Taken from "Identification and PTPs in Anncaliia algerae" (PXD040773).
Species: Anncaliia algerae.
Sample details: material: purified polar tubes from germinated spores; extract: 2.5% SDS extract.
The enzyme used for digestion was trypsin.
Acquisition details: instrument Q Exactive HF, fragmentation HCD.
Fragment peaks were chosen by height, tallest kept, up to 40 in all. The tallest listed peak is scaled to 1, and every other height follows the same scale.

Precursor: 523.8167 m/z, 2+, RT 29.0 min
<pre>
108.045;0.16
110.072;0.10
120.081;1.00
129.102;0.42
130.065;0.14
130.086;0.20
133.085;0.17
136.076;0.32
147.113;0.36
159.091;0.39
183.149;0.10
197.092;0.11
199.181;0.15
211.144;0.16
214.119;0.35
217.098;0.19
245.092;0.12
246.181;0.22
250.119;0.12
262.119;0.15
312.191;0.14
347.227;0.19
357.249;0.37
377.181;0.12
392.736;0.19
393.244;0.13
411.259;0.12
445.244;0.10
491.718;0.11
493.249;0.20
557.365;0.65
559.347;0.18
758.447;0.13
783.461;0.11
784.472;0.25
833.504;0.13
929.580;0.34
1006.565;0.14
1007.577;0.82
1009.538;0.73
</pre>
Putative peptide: VNYIPITVK (high)
Mods: none
Molecular formula: C50H83N11O13
Calculated monoisotopic mass: 1045.6172 Da
Precursor mass error: +1.6 ppm
Explained intensity: 33%
Backbone bonds with an ion: 6 of 8
Precursor neutral mass: 1045.619 Da
Peak labels: y1-H2O at 129.102, y1-NH3 at 130.086, immonium Y at 136.076, y1 at 147.113, b2-NH3 at 197.092, b2 at 214.119, y2 at 246.181, internal-PIT at 312.191, y3 at 347.227, b3 at 377.181, internal-PITV at 411.259, y5 at 557.365, y7 at 833.504